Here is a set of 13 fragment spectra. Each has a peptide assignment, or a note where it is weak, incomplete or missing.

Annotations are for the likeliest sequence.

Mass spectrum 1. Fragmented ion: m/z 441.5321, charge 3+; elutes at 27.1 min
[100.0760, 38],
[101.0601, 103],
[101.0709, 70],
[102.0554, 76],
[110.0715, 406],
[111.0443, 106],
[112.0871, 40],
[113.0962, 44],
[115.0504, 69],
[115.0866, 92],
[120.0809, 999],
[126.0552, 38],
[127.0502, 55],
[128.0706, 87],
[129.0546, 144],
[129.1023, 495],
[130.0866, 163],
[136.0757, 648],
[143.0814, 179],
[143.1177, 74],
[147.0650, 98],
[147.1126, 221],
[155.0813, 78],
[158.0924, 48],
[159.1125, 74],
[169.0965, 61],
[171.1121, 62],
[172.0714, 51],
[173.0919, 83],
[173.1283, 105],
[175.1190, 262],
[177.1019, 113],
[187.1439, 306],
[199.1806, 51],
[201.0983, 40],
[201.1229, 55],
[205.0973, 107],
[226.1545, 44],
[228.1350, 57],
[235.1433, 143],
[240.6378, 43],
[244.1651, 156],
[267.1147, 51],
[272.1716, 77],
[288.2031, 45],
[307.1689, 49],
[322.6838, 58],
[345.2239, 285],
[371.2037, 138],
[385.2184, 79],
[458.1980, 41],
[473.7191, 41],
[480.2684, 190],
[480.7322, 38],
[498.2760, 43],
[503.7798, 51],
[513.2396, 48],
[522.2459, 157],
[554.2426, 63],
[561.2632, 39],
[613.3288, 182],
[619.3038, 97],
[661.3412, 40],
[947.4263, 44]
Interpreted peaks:
y1 175.1190
y2 288.2031
y3 345.2239
y4 498.2760
y5 661.3412
y9 947.4263
b2 205.0973
y1-NH3 158.0924
y4-H2O 480.2684
a2 177.1019
internal GGG 172.0714
imm. H 110.0715
imm. R-NH3 112.0871
imm. F 120.0809
imm. Y 136.0757
Best hit: FGGGGGGGDYH(ox)GIR
Probability: 75%

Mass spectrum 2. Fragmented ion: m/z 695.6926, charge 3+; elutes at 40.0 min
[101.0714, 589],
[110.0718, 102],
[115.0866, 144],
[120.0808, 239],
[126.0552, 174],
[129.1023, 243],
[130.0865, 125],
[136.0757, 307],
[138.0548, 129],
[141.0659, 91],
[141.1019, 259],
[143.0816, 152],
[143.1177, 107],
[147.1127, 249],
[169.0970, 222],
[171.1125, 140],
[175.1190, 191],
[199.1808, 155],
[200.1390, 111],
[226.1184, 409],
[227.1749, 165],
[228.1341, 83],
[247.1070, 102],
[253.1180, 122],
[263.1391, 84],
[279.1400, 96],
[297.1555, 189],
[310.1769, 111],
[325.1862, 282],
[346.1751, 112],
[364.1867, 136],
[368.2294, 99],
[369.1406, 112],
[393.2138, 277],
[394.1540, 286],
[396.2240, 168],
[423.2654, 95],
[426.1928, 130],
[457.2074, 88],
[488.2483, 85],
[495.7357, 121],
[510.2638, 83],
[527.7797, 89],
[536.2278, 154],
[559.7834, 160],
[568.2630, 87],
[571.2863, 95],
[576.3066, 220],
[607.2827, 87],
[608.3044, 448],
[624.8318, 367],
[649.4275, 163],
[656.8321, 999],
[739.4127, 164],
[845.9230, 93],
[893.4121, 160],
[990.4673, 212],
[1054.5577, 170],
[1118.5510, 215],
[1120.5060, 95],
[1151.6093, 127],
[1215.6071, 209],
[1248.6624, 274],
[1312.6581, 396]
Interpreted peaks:
y1 147.1127
y9 1118.5510
y9 2+ 559.7834
y10 1215.6071
y10 2+ 608.3044
y11 1312.6581
y11 2+ 656.8321
b2 169.0970
b3 297.1555
b4 396.2240
y1-H2O 129.1023
y1-NH3 130.0865
y9-CH4SO 1054.5577
y9-CH4SO 2+ 527.7797
y10-CH4SO 1151.6093
y10-CH4SO 2+ 576.3066
y11-CH4SO 1248.6624
y11-CH4SO 2+ 624.8318
a2 141.1019
a4 368.2294
internal PQV 325.1862
internal VYT-H2O 346.1751
internal VYT 364.1867
internal PQVY 488.2483
imm. Q 101.0714
imm. Y 136.0757
Best hit: APQVYTIPPPKEQM(ox)AK(fo)DK
Probability: 35%

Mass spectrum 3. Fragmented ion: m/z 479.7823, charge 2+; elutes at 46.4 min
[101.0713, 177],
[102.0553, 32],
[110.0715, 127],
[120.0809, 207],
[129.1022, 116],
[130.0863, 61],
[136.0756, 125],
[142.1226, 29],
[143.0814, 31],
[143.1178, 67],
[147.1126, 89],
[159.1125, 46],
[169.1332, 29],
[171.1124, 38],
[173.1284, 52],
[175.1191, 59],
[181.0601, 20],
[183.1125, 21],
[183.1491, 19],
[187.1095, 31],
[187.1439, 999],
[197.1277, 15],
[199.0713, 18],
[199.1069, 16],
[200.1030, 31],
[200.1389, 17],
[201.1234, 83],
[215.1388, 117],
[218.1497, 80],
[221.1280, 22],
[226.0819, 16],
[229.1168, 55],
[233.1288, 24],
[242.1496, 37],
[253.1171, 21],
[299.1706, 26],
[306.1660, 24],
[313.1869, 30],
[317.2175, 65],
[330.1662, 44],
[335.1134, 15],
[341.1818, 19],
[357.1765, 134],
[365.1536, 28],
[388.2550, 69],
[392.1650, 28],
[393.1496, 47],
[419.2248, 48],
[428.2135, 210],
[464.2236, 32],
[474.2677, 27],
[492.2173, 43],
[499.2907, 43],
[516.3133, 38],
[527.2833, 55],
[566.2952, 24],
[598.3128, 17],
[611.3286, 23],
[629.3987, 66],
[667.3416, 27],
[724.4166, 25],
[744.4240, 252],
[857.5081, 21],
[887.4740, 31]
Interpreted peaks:
y1 147.1126
y2 218.1497
y3 317.2175
y4 388.2550
y5 516.3133
y6 629.3987
y7 744.4240
y8 857.5081
b2 215.1388
b3 330.1662
y1-H2O 129.1022
y1-NH3 130.0863
y2-H2O 200.1389
y2-NH3 201.1234
y5-NH3 499.2907
b2-H2O 197.1277
a2 187.1439
internal AV-CO 143.1178
internal AV 171.1124
internal QA 200.1030
internal LD 229.1168
internal LQ 242.1496
internal QAV 299.1706
internal LQA 313.1869
internal DLQ 357.1765
internal DLQA 428.2135
imm. Q 101.0713
Best hit: TLDLQAVAK
Probability: 99%
Formula: C42H75N11O14; Mass error: +0.6 ppm; Intensity explained: 67%

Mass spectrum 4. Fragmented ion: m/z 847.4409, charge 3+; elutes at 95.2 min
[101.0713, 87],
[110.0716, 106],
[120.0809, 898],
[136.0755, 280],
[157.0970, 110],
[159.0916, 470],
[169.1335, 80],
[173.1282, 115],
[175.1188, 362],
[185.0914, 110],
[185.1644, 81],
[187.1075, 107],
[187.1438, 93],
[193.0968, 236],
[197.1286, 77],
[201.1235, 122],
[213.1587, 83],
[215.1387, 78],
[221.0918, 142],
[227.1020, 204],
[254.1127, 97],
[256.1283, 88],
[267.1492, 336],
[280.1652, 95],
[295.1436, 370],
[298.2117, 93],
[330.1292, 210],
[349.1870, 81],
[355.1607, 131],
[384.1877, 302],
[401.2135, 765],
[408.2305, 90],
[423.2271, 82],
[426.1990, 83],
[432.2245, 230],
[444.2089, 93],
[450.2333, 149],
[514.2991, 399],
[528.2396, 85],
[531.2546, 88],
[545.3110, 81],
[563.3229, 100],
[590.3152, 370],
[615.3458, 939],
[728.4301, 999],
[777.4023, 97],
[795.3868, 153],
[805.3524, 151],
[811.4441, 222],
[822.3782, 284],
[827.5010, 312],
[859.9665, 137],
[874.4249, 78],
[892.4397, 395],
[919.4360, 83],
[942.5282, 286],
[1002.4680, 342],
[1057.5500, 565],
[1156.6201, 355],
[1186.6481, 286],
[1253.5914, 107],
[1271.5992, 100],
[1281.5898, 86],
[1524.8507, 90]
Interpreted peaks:
y1 175.1188
y3 401.2135
y4 514.2991
y5 615.3458
y6 728.4301
y7 827.5010
y8 942.5282
y9 1057.5500
y10 1156.6201
y15 2+ 811.4441
y16 2+ 859.9665
b2 295.1436
b3 408.2305
b7 822.3782
b8 919.4360
b12 1271.5992
y3-NH3 384.1877
b7-NH3 805.3524
b12-H2O 1253.5914
a2 267.1492
internal IV-CO 185.1644
internal TI-CO 187.1438
internal TI-H2O 197.1286
internal IV 213.1587
internal TI 215.1387
internal PE 227.1020
internal PGT 256.1283
internal VDD 330.1292
internal PPPG 349.1870
internal PPPGT 450.2333
internal PPPGTI 563.3229
imm. Q 101.0713
imm. F 120.0809
Best hit: FFLN(deam)GQNPPPGTIVDDVITLPER
Probability: 85%
Other possibilities: FFLNGQN(deam)PPPGTIVDDVITLPER (prob. 10%)
These differ only in where the modification sits.
Formula: C116H178N28O36; Mass error: +2.0 ppm; Intensity explained: 66%

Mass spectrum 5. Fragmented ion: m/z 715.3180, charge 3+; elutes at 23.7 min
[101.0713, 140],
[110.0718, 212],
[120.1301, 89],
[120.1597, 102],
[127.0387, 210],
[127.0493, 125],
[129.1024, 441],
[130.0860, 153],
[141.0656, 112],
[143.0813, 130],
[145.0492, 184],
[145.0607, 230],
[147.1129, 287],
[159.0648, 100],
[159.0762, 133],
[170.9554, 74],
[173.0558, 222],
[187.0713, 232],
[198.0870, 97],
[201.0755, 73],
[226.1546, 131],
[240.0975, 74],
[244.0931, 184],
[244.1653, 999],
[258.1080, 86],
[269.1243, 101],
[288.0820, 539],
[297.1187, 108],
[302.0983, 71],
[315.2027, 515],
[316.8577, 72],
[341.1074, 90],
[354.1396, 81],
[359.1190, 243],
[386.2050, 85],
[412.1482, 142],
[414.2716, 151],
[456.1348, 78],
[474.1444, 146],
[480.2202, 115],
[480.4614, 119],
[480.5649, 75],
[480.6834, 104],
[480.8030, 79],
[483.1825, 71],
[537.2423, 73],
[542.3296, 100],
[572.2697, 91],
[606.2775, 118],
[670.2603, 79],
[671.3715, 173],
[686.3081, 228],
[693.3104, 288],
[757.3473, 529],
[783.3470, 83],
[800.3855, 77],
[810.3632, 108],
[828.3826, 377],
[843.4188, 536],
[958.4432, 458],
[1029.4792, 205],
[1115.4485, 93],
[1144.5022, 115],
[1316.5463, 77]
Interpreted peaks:
y1 147.1129
y2 244.1653
y3 315.2027
y4 414.2716
y5 542.3296
y6 671.3715
y8 843.4188
y9 958.4432
y10 1029.4792
y11 1144.5022
y13 1316.5463
b3 386.2050
b5 572.2697
b7 686.3081
b8 757.3473
b9 828.3826
b12 1115.4485
y1-H2O 129.1024
y1-NH3 130.0860
y2-H2O 226.1546
b9-H2O 810.3632
a9 800.3855
internal AA 143.0813
internal N(deam)G-CO 145.0607
internal GE-CO 159.0762
internal N(deam)G 173.0558
internal GE 187.0713
internal EQ-H2O 240.0975
internal GEG 244.0931
internal EQ 258.1080
internal N(deam)GD 288.0820
internal DAD 302.0983
internal AN(deam)GD 359.1190
imm. Q 101.0713
Best hit: KEQGEGGAAN(deam)GDADGDEQVAPK
Probability: 90%
Formula: C85H134N26O39; Mass error: +0.9 ppm; Intensity explained: 71%

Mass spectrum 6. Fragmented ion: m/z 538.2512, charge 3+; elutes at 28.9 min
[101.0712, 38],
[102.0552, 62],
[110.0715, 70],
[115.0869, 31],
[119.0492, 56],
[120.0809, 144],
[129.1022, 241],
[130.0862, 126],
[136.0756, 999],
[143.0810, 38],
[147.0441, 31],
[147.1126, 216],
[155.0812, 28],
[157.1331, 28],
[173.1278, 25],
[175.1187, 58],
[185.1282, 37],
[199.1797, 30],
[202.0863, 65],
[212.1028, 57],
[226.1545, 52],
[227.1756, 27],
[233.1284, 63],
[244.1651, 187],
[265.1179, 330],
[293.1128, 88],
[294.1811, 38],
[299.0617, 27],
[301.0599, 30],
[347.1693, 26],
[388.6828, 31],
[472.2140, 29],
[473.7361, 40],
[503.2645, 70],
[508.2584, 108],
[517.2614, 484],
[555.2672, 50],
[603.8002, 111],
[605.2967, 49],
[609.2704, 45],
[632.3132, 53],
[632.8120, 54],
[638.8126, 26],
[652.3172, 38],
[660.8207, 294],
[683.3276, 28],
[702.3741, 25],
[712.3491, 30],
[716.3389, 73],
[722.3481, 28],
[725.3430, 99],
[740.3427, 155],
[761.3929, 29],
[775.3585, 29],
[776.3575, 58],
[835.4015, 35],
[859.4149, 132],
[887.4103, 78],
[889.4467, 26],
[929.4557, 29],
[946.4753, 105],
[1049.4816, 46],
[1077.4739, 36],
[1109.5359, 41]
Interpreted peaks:
y1 147.1126
y2 244.1651
y5 605.2967
y6 761.3929
y7 889.4467
y8 946.4753
y8 2+ 473.7361
y9 1109.5359
y9 2+ 555.2672
y10 2+ 603.8002
y11 2+ 632.3132
y12 2+ 660.8207
y13 2+ 725.3430
b2 293.1128
y1-H2O 129.1022
y1-NH3 130.0862
y2-H2O 226.1545
y8-NH3 929.4557
y13-H2O 2+ 716.3389
a2 265.1179
internal GP 155.0812
internal GGP 212.1028
imm. Q 101.0712
imm. E 102.0552
imm. Y 136.0756
y11 2+ isotope 632.8120
Best hit: YEGGPYGQRPM(diox)TPK
Probability: 85%
Formula: C70H105N19O23S; Mass error: -2.1 ppm; Intensity explained: 60%

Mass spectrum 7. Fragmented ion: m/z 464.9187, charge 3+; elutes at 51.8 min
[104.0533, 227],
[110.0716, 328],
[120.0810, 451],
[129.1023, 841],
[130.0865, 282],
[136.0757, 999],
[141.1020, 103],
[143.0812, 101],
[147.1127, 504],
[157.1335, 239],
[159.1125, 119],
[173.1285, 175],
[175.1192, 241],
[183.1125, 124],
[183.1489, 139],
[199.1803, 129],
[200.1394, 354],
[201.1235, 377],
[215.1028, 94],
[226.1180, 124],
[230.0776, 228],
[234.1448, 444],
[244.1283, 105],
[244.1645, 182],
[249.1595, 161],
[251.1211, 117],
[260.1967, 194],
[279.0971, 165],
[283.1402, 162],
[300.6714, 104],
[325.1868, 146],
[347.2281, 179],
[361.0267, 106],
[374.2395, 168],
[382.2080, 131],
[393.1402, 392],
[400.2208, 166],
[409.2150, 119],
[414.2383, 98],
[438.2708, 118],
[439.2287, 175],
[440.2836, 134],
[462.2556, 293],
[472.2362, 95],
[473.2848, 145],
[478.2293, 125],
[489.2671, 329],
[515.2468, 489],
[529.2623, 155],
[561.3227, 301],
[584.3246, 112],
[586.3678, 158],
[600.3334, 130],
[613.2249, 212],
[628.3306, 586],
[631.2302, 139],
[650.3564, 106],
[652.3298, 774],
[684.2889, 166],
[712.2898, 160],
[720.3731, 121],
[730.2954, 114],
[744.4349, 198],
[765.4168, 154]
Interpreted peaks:
y1 147.1127
y2 260.1967
y3 374.2395
y4 489.2671
y5 652.3298
y6 765.4168
b4 400.2208
b5 515.2468
b6 628.3306
y1-H2O 129.1023
y1-NH3 130.0865
y4-NH3 472.2362
b3-H2O 283.1402
b4-H2O 382.2080
a6 600.3334
internal YN(deam)N 393.1402
imm. Y 136.0757
Best hit: GDKVDILYN(deam)NIK
Probability: 90%
Other possibilities: GDKVDILYNN(deam)IK (prob. 5%)
These differ only in where the modification sits.
Formula: C62H101N15O21; Mass error: +3.3 ppm; Intensity explained: 43%

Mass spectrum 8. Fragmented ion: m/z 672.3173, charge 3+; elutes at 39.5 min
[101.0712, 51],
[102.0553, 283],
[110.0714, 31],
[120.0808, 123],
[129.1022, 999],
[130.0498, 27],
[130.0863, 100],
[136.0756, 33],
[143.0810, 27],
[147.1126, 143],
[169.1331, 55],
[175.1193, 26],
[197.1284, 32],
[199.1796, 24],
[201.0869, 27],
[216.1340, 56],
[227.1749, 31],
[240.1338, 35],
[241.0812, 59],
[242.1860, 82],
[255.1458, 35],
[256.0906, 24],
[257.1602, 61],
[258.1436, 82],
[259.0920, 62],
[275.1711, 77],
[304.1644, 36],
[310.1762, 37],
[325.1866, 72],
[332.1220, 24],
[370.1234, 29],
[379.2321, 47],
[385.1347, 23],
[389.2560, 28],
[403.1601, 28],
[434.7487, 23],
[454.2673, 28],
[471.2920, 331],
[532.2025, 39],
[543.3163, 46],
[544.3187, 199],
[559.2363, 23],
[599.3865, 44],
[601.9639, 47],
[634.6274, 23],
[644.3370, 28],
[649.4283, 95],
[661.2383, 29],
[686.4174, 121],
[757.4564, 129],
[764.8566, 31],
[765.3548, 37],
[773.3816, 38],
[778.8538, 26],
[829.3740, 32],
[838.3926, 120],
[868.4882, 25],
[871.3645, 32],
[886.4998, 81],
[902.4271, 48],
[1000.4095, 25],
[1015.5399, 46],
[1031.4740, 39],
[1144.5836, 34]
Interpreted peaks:
y1 147.1126
y2 275.1711
y4 471.2920
y5 599.3865
y6 686.4174
y7 757.4564
y7 2+ 379.2321
y8 886.4998
y9 1015.5399
y10 1144.5836
b2 242.1860
b3 389.2560
b7 871.3645
b8 1000.4095
y1-H2O 129.1022
y1-NH3 130.0863
y2-H2O 257.1602
y2-NH3 258.1436
y4-NH3 454.2673
y8-H2O 868.4882
y8-H2O 2+ 434.7487
y14-H3PO4 2+ 764.8566
y15-H3PO4 2+ 838.3926
b6-H3PO4 644.3370
b7-H3PO4 773.3816
b8-H3PO4 902.4271
b9-H3PO4 1031.4740
internal PV-CO 169.1331
internal PV 197.1284
internal AE 201.0869
internal SK 216.1340
internal EE-H2O 241.0812
internal EE 259.0920
internal PVQ 325.1866
imm. Q 101.0712
imm. E 102.0553
imm. F 120.0808
y14-H3PO4 2+ isotope 765.3548
Best hit: IKFS(ph)DAEEEEASKPVQK
Probability: 95%
Formula: C84H136N21O34P; Mass error: +0.2 ppm; Intensity explained: 78%

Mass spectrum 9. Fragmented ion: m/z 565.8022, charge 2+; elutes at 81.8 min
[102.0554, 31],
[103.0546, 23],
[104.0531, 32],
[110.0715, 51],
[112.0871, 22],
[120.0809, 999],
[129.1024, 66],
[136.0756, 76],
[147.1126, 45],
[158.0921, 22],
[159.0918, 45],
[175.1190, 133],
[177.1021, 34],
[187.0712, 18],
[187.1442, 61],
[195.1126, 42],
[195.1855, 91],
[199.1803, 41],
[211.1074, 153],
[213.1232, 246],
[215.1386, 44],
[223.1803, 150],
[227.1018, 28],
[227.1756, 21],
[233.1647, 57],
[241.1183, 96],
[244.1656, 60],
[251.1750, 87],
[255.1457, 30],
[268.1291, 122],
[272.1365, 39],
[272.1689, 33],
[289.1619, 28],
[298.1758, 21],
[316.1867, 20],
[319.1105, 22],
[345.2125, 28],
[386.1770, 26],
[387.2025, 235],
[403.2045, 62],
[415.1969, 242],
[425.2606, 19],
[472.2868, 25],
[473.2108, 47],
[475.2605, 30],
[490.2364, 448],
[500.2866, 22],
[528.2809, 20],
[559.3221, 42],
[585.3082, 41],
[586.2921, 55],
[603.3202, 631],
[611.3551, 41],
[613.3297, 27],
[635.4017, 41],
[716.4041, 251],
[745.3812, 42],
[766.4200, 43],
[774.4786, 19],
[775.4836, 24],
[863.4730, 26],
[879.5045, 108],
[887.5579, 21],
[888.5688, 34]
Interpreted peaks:
y1 175.1190
y2 289.1619
y3 403.2045
y4 490.2364
y5 603.3202
y6 716.4041
y7 863.4730
b2 211.1074
b3 268.1291
b4 415.1969
b5 528.2809
y1-NH3 158.0921
y2-NH3 272.1365
y3-NH3 386.1770
y4-NH3 473.2108
y5-H2O 585.3082
y5-NH3 586.2921
a4 387.2025
a5 500.2866
internal IL-CO 199.1803
internal IL 227.1756
imm. R-NH3 112.0871
imm. F 120.0809
Best hit: LN(-nh3)GFILSNNR
Probability: 75%

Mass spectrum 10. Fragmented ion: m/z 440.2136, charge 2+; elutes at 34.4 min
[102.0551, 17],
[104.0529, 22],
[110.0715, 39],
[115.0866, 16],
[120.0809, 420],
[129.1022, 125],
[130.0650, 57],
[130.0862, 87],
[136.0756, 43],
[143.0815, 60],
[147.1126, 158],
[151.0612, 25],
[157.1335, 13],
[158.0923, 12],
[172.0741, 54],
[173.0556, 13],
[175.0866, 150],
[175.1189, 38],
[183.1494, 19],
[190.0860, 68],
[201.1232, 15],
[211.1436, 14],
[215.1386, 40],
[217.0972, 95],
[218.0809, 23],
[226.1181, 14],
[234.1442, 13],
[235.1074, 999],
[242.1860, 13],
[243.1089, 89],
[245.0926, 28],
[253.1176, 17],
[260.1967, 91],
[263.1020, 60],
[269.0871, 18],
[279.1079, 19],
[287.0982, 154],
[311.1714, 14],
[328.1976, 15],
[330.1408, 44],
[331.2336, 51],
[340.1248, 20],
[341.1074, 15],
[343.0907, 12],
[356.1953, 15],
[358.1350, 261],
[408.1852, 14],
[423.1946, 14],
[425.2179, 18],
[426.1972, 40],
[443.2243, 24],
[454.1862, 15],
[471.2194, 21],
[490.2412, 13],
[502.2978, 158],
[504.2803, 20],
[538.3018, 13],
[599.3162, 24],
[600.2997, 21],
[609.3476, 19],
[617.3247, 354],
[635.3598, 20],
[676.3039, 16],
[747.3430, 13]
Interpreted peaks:
y1 147.1126
y2 260.1967
y3 331.2336
y5 502.2978
y6 617.3247
b2 263.1020
y1-H2O 129.1022
y1-NH3 130.0862
y2-H2O 242.1860
y6-NH3 600.2997
b2-H2O 245.0926
a2 235.1074
internal N(deam)G 173.0556
internal GNA 243.1089
internal N(deam)GN 287.0982
internal GNAI 356.1953
internal N(deam)GNA 358.1350
imm. F 120.0809
Best hit: DFN(deam)GNAIK
Probability: 99%
Formula: C38H58N10O14; Mass error: -0.9 ppm; Intensity explained: 70%

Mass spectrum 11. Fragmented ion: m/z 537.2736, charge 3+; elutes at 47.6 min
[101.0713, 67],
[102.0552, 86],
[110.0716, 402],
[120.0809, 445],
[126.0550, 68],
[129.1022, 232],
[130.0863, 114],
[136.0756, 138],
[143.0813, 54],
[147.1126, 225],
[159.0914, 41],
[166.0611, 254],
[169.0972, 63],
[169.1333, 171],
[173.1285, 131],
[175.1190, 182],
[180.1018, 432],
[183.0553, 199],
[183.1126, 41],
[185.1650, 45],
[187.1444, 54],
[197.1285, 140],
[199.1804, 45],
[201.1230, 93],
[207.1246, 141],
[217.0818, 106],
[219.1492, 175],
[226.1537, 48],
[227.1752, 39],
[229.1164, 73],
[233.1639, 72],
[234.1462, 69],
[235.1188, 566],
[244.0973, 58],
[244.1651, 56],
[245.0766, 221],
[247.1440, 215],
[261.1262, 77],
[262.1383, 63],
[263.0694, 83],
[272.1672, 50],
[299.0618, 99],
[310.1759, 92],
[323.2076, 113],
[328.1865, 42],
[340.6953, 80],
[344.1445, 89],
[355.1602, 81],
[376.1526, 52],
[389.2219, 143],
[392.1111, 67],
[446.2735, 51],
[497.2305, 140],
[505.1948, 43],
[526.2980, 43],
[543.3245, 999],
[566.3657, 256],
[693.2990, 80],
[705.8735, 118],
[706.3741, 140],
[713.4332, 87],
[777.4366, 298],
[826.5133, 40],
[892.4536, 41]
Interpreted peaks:
y1 175.1190
y4 446.2735
y5 543.3245
y5 2+ 272.1672
y6 2+ 340.6953
y7 777.4366
y7 2+ 389.2219
b2 261.1262
b3 376.1526
b4 505.1948
y5-NH3 526.2980
b2-CH4SO 197.1285
internal VLD 328.1865
internal DEV 344.1445
internal M(ox)DE 392.1111
imm. E 102.0552
imm. H 110.0716
Best hit: LM(ox)DEVLDPHPALSR isolated at M+1
Probability: 99%
Formula: C69H113N19O23S; Intensity explained: 31%

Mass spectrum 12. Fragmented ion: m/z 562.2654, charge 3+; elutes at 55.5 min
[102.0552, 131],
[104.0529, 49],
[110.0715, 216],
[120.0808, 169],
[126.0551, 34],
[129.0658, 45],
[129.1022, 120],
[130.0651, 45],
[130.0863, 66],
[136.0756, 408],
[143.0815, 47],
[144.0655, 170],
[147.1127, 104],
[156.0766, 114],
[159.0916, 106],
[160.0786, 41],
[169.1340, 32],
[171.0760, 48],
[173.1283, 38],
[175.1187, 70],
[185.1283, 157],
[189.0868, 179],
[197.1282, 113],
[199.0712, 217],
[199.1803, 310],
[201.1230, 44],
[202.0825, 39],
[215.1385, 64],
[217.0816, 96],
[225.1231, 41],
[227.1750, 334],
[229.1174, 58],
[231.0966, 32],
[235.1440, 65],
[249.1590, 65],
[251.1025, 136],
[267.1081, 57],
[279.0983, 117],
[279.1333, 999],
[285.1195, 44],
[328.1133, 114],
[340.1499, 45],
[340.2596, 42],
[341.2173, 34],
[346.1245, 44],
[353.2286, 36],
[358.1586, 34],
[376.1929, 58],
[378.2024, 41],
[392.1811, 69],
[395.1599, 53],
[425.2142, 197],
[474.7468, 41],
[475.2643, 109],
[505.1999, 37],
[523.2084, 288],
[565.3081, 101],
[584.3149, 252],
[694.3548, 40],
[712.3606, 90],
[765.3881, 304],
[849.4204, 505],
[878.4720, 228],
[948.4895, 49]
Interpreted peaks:
y1 156.0766
y2 285.1195
y7 849.4204
y7 2+ 425.2142
y8 948.4895
y8 2+ 474.7468
b2 217.0816
b3 346.1245
y2-H2O 267.1081
b2-H2O 199.0712
b3-H2O 328.1133
a2 189.0868
internal ELD-H2O 340.1499
internal PVR 353.2286
internal ELD 358.1586
internal LDY 392.1811
internal PVRPD 565.3081
internal PVRPDE 694.3548
imm. E 102.0552
imm. H 110.0715
imm. Y 136.0756
Best hit: DTELDYVPVRPDEH
Probability: 90%
Formula: C73H109N19O27; Mass error: +0.2 ppm; Intensity explained: 34%

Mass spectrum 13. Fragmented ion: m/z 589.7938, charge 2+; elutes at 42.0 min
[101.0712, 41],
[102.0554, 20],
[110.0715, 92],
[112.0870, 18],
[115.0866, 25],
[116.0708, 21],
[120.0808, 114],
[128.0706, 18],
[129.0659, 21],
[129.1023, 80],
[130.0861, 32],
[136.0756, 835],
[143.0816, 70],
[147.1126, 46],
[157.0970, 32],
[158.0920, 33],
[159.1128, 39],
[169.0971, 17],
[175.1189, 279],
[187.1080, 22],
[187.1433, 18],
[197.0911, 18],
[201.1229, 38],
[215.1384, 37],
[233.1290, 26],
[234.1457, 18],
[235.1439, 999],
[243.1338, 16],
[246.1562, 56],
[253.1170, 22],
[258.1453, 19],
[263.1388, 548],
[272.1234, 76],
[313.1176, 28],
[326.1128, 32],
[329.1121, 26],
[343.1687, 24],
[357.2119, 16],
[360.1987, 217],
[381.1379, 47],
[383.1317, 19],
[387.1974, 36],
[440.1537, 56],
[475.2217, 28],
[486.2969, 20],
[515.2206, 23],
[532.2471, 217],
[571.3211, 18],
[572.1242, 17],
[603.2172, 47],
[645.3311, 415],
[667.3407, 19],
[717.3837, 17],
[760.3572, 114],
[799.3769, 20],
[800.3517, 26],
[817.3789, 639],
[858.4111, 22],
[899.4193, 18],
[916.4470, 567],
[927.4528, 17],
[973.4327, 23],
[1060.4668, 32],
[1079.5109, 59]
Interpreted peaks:
y1 175.1189
y2 246.1562
y3 360.1987
y4 475.2217
y5 532.2471
y6 645.3311
y7 760.3572
y8 817.3789
y9 916.4470
y10 1079.5109
b2 263.1388
y1-NH3 158.0920
y3-NH3 343.1687
y5-NH3 515.2206
y8-NH3 800.3517
y9-NH3 899.4193
a2 235.1439
internal VG-CO 129.1023
internal VG 157.0970
internal VGD 272.1234
imm. R-NH3 112.0870
imm. Y 136.0756
Best hit: VYVGDLGN(deam)NAR
Probability: 98%
Formula: C50H79N15O18; Mass error: +0.3 ppm; Intensity explained: 80%

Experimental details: Sample source (organism): Drosophila melanogaster. Digestion was done with trypsin. Instrument used: Q Exactive. Fragmentation used: HCD.